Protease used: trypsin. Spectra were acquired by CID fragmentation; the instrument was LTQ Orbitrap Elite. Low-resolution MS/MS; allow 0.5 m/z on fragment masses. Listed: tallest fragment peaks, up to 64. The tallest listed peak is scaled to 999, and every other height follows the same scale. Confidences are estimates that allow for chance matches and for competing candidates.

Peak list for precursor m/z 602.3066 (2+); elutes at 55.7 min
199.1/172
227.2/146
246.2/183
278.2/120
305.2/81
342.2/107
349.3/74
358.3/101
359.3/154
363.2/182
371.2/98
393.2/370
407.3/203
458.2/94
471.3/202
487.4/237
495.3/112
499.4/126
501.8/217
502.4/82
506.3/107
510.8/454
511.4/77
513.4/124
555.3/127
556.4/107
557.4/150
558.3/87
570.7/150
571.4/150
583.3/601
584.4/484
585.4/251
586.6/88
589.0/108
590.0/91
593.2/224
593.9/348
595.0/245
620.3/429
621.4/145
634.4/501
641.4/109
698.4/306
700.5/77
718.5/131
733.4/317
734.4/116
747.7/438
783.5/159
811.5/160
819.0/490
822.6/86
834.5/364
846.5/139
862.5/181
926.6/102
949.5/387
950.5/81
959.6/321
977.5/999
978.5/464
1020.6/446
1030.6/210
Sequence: LIDELNIDCR (99%)
Modified residues: none
Formula: C50H86N14O18S
Calculated mass: 1202.5965 Da
Explained intensity: 31%
Backbone bonds with an ion: 7 of 9
Measured neutral mass: 1202.599 Da
Labelled peaks:
199.1/172 (?)
227.2/146 (b2)
246.2/183 (?)
278.2/120 (y2)
305.2/81 (?)
342.2/107 (b3)
349.3/74 (?)
358.3/101 (?)
359.3/154 (?)
363.2/182 (?)
371.2/98 (?)
393.2/370 (y3)
407.3/203 (?)
458.2/94 (?)
471.3/202 (b4)
487.4/237 (?)
495.3/112 (?)
499.4/126 (?)
501.8/217 (?)
502.4/82 (?)
506.3/107 (y4)
510.8/454 (?)
511.4/77 (?)
513.4/124 (?)
555.3/127 (?)
556.4/107 (?)
557.4/150 (?)
558.3/87 (?)
570.7/150 (?)
571.4/150 (?)
583.3/601 (?)
584.4/484 (?)
585.4/251 (?)
586.6/88 (?)
589.0/108 (?)
590.0/91 (?)
593.2/224 (?)
593.9/348 (?)
595.0/245 (?)
620.3/429 (y5)
621.4/145 (y5+i)
634.4/501 (?)
641.4/109 (?)
698.4/306 (b6)
700.5/77 (?)
718.5/131 (?)
733.4/317 (y6)
734.4/116 (y6+i)
747.7/438 (?)
783.5/159 (a7)
811.5/160 (b7)
819.0/490 (?)
822.6/86 (?)
834.5/364 (?)
846.5/139 (?)
862.5/181 (y7)
926.6/102 (b8)
949.5/387 (?)
950.5/81 (?)
959.6/321 (?)
977.5/999 (y8)
978.5/464 (y8+i)
1020.6/446 (?)
1030.6/210 (?)